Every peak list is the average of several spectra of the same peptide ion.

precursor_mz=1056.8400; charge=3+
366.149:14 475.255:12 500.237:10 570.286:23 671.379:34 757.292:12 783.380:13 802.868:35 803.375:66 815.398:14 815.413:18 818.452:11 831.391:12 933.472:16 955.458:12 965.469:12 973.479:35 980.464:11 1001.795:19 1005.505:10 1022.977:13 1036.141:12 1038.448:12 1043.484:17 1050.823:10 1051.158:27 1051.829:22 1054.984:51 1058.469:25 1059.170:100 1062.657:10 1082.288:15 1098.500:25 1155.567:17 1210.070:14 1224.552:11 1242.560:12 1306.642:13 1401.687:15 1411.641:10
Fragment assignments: y4 = 475.255, y6 = 671.379, y7 = 818.452, y8 = 933.472, y15²⁺ = 802.868, y19²⁺ = 1054.984, y20²⁺ = 1098.500, b8 = 815.413, b10 = 973.479, b14 = 1401.687, b6-H2O = 570.286, b10-H2O = 955.458, b11-NH3 = 1043.484, precursor-H2O³⁺ = 1050.823, precursor-NH3³⁺ = 1051.158, y15²⁺ isotope = 803.375
Top hit: NVISSSLNSASPPFYPSGAAC(+57.02)QDFPVATQR, probability 90%
Formula: C138H210N38O46S
Theoretical neutral mass: 3167.4982 Da
Intensity explained: 50%
Cleavages seen: 9 of 29

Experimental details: Sample organism: Zea mays. The fragments were produced by CID.